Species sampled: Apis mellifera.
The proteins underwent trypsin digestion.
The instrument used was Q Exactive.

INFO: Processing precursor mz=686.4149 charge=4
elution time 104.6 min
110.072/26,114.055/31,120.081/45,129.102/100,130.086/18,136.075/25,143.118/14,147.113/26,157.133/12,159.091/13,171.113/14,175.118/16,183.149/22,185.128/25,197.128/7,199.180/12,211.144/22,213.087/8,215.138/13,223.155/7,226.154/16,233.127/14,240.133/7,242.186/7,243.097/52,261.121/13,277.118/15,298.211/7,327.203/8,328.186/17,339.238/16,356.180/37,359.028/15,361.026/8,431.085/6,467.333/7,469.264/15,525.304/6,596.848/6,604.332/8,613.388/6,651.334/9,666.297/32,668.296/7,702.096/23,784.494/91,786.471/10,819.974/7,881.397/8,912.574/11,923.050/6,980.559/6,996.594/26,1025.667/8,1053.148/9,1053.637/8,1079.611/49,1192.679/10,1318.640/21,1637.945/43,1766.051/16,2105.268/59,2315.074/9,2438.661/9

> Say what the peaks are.
114.06 [b1]; 129.10 [y1-H2O]; 130.09 [y1-NH3]; 147.11 [y1]; 242.19 [y2-H2O]; 243.10 [b2]; 298.21 [internal LIA]; 327.20 [internal NVI]; 328.19 [a3]; 339.24 [internal PLK]; 356.18 [b3]; 467.33 [internal PLKK]; 469.26 [b4]; 525.30 [internal PLTNV]; 702.10 [y19+++]; 784.49 [y7]; 912.57 [y8]; 1025.67 [y9]; 1192.68 [b22++]; 1637.95 [y15]; 1766.05 [y16]

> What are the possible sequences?
(ac)-AELIAVPLKKPSDVDVIKPLTNVIK
How sure: 0.99
Other possibilities: none close

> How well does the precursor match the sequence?
The computed m/z is 686.4149; the error is therefore -0.1 ppm.

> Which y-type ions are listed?
y1, y7, y8, y9, y15, y16 and y19.